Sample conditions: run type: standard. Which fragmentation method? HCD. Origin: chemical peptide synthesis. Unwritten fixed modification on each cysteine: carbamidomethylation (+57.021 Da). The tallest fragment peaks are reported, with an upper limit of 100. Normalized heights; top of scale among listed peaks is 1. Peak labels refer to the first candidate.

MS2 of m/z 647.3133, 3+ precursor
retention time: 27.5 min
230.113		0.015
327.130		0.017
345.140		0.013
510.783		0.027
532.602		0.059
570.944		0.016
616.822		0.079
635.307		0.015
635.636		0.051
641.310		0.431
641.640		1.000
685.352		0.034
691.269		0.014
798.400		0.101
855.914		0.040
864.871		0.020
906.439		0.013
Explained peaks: [(230.113, "b2"), (327.130, "b3-18"), (345.140, "b3"), (510.783, "y8^2+"), (532.602, "y13^3+"), (570.944, "y14^3+"), (616.822, "y10^2+"), (641.310, "precursor-18^3+"), (641.640, "precursor-17^3+"), (685.352, "y11^2+"), (691.269, "b6-17"), (798.400, "y13^2+"), (855.914, "y14^2+"), (906.439, "y15^2+")]
Best match: QTDPEHPDNDRFILSR (prob. 90%)
PTMs: none
Calculated mass: 1938.9184 Da
Precursor error: -0.2 ppm
Intensity explained: 96%
Cleavages seen: 6 of 15
Measured neutral mass: 1938.918 Da
Residues whose order the peaks leave open: P4-E5, P7-D8, N9-R16